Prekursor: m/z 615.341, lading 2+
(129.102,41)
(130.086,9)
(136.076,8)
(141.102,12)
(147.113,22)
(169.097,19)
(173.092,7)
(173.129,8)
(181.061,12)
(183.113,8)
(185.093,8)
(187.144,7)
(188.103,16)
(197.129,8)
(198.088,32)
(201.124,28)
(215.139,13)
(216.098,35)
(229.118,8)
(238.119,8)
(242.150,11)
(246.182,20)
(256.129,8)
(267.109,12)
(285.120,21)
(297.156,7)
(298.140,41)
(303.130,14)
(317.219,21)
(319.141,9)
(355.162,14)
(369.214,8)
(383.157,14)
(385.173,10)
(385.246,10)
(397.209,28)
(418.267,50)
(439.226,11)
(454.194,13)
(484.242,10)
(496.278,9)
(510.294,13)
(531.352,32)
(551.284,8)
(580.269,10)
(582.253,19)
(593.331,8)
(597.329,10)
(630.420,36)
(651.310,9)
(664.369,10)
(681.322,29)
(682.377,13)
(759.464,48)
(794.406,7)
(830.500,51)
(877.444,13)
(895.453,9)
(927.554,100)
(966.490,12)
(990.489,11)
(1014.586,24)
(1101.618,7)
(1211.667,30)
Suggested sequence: QSSPAEVITAVK
Confidence: 0.99
Modified residues: none
Monoisotopic mass: 1228.6663 Da
Intensity explained: 78%
From protein: NADP-dependent oxidoreductase domain-containing protein (C07D8.6, P91020)
Location: 25-36
Observed mass: 1228.667 Da
Order not shown by the fragments: none
Labelled peaks: [(129.102, "y1-18"), (130.086, "y1-17"), (141.102, "internal PA-28"), (147.113, "y1"), (169.097, "internal PA"), (173.092, "internal TA"), (185.093, "internal SP"), (187.144, "internal IT-28"), (188.103, "a2"), (197.129, "internal IT-18"), (198.088, "b2-18"), (201.124, "internal EV-28"), (215.139, "internal IT"), (216.098, "b2"), (229.118, "internal EV"), (238.119, "internal SPA-18"), (246.182, "y2"), (256.129, "internal SPA"), (285.120, "b3-18"), (298.140, "internal PAE"), (303.130, "b3"), (317.219, "y3"), (383.157, "b4-17"), (385.173, "internal SPAE"), (385.246, "internal VITA"), (397.209, "internal PAEV"), (418.267, "y4"), (454.194, "b5-17"), (510.294, "internal PAEVI"), (531.352, "y5"), (582.253, "b6-18"), (630.420, "y6"), (681.322, "b7-18"), (759.464, "y7"), (794.406, "b8-18"), (830.500, "y8"), (895.453, "b9-18"), (927.554, "y9"), (966.490, "b10-18"), (1014.586, "y10"), (1101.618, "y11")]

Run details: Taxonomy: Caenorhabditis elegans. Sample conditions: strain: syp-4::ha(ie29); gfp::cosa-1(meIs8); genotype: HA-tagged SYP-4, GFP-tagged COSA-1; material: meiotic nuclei from germline; time: young adult (48 hours after L1); medium: peptone-enriched nematode growth medium with E. coli OP50; treatment: bait: anti-HA antibody (SYP-4::HA); extract: anti-HA immunoprecipitation, in-gel digestion. Enzymatic digestion was performed using chymotrypsin.